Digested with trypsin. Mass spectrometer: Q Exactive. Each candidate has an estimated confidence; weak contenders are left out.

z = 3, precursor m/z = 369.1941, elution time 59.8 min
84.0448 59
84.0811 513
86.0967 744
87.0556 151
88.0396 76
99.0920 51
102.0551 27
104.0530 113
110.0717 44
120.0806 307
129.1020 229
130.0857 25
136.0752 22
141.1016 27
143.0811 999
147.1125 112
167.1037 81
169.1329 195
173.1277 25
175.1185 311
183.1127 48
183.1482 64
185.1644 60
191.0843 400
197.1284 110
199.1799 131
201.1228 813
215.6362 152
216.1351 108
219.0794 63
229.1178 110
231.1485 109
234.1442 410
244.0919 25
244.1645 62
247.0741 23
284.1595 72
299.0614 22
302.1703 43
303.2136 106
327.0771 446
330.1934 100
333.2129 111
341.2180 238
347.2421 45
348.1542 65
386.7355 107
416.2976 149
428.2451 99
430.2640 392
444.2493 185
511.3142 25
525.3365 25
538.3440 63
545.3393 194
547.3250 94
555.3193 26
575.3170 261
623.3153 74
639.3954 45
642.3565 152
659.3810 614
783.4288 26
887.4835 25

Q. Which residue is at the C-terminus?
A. R = arginine.

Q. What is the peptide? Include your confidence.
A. SMDINELKR (confidence 0.99)

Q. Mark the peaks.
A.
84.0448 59 immonium E-18
84.0811 513 immonium K-17
86.0967 744 immonium L/I
87.0556 151 immonium N
88.0396 76 immonium D
99.0920 51 unassigned
102.0551 27 immonium E
104.0530 113 immonium M
110.0717 44 unassigned
120.0806 307 unassigned
129.1020 229 unassigned
130.0857 25 unassigned
136.0752 22 unassigned
141.1016 27 unassigned
143.0811 999 unassigned
147.1125 112 unassigned
167.1037 81 unassigned
169.1329 195 unassigned
173.1277 25 unassigned
175.1185 311 y1
183.1127 48 unassigned
183.1482 64 unassigned
185.1644 60 unassigned
191.0843 400 a2
197.1284 110 unassigned
199.1799 131 unassigned
201.1228 813 unassigned
215.6362 152 unassigned
216.1351 108 unassigned
219.0794 63 b2
229.1178 110 unassigned
231.1485 109 unassigned
234.1442 410 unassigned
244.0919 25 unassigned
244.1645 62 unassigned
247.0741 23 unassigned
284.1595 72 unassigned
299.0614 22 unassigned
302.1703 43 unassigned
303.2136 106 y2
327.0771 446 unassigned
330.1934 100 y5^2
333.2129 111 unassigned
341.2180 238 unassigned
347.2421 45 unassigned
348.1542 65 unassigned
386.7355 107 y6^2
416.2976 149 y3
428.2451 99 unassigned
430.2640 392 unassigned
444.2493 185 y7^2
511.3142 25 unassigned
525.3365 25 unassigned
538.3440 63 unassigned
545.3393 194 y4
547.3250 94 unassigned
555.3193 26 unassigned
575.3170 261 unassigned
623.3153 74 unassigned
639.3954 45 unassigned
642.3565 152 y5-17
659.3810 614 y5
783.4288 26 unassigned
887.4835 25 y7

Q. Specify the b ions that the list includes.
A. b2.

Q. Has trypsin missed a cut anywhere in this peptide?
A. 1 in total, after K8.

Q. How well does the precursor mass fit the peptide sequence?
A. We calculate m/z 369.1939, so the error is +0.7 ppm.